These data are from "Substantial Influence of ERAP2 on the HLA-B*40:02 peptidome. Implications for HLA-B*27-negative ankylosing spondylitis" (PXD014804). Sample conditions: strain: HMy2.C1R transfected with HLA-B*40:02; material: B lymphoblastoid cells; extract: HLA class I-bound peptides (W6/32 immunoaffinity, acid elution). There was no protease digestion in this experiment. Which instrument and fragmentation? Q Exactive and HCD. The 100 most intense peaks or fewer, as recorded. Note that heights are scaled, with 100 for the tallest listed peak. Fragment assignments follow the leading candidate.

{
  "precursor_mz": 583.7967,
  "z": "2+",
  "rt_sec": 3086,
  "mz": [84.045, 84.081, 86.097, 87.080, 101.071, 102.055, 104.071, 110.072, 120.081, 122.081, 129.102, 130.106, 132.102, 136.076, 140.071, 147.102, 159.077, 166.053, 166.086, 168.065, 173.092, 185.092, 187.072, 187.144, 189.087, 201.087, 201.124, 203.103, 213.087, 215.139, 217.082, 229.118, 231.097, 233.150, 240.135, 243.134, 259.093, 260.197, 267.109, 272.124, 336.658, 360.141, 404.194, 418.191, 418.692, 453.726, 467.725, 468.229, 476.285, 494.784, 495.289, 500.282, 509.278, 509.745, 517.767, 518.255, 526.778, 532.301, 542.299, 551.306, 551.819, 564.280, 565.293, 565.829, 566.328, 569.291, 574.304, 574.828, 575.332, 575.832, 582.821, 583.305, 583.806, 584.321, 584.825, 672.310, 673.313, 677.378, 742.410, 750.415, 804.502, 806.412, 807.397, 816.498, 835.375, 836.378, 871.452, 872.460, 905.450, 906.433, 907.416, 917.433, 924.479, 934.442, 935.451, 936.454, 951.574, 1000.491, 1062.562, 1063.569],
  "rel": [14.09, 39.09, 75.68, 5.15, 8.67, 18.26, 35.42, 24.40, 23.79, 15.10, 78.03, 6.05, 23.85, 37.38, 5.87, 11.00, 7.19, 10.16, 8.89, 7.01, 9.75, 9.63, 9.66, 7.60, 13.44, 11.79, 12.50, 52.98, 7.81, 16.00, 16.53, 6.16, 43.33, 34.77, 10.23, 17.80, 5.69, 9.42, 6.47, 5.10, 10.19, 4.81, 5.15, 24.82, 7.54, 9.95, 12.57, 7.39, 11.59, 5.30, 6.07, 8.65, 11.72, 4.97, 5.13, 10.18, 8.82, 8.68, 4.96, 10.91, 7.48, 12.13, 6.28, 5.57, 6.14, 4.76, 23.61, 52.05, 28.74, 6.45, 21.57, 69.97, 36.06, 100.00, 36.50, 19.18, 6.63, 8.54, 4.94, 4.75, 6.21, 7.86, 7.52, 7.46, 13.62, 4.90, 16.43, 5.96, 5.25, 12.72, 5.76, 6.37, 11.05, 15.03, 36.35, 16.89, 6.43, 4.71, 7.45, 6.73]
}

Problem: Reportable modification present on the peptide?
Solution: No reportable modification.

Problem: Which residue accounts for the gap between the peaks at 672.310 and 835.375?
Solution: The residue matching the gap of 163.065 is tyrosine (Y), residue mass 163.063.

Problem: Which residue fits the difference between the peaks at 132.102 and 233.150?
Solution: That is a gap of 101.048, so it matches threonine (T) (residue mass 101.048).

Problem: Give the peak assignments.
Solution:
- y1 +I, 132.102
- y2 +T, 233.150
- b5, 672.310
- b5++, 336.658
- b6 +Y, 835.375
- b6++, 418.191
- b7 +V, 934.442
- b7++, 467.725
- y2-H2O, 215.139
- b2-H2O, 240.135
- Imm-E-H2O, 84.045
- Imm-K-NH3, 84.081
- Imm-L/I, 86.097
- Imm-E, 102.055
- Imm-H, 110.072
- Imm-Y, 136.076
- b6++ 13C, 418.692
- b7++ 13C, 468.229
- b5 13C, 673.313
- b6 13C, 836.378

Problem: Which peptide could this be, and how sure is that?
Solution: KENYHYVTI [high]

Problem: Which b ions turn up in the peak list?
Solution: b5, b6 and b7.

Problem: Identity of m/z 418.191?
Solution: The peak at m/z 418.191 comes from b6++, that is, the first 6 residues (KENYHY), charge 2+.

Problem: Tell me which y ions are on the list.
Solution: y1 and y2.

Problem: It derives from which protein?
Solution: Nucleotide triphosphate diphosphatase NUDT15 (NUDT15, Q9NV35), residues 87 to 95.